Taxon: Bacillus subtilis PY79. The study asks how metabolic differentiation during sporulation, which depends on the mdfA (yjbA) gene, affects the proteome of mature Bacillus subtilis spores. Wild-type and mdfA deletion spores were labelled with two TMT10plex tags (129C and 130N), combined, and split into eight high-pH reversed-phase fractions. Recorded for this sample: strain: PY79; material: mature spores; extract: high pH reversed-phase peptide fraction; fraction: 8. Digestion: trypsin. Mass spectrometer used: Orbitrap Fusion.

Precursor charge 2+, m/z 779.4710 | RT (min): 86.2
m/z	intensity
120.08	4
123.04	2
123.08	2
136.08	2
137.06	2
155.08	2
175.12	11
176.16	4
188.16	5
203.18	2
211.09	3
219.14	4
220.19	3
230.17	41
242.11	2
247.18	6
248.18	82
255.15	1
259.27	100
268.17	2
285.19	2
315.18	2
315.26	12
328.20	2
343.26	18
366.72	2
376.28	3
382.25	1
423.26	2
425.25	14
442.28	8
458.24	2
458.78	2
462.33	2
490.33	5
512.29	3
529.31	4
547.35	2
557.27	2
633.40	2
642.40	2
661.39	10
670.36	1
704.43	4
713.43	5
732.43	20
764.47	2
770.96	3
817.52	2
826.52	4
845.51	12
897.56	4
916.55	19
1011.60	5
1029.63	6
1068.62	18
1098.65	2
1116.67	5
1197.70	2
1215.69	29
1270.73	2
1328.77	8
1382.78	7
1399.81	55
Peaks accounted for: y1 +R at 175.12, y4 +PGL at 442.28, y5 +S at 529.31, y6 +L at 642.40, y7 +A at 713.43, y8 +L at 826.52, y9 +A at 897.56, y10 +N at 1011.60, y11 +G at 1068.62, y12 +F at 1215.69, b1 +(tmt)-L at 343.26, b2 +F at 490.33, b3 +G at 547.35, b4 +N at 661.39, b5 +A at 732.43, b6 +L at 845.51, b7 +A at 916.55, b8 +L at 1029.63, b9 +S at 1116.67, b11 +PG at 1270.73, y3-NH3 at 328.20, y4-NH3 at 425.25, y5-NH3 at 512.29, b9-H2O at 1098.65, a1 at 315.26, a2 at 462.33, a4 at 633.40, a5 at 704.43, a6 at 817.52, prec-NH3²⁺ at 770.96, internal-SPG at 242.11, internal-PGL at 268.17, imm. F at 120.08, intact tag at 230.17
Interpretation: (tmt)-LFGNALALSPGLR
Assignment confidence: 0.99
PTMs: a TMT 6/10/11-plex tag on the N-terminus
Elemental formula: C69[13C]4H121N18[15N]O18
Theoretical neutral mass: 1556.9242 Da
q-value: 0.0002
From protein: Uncharacterized oxidoreductase YcsN (ycsN, P42972)
Protein's organism: Bacillus subtilis
Residues whose order the peaks leave open: P10-G11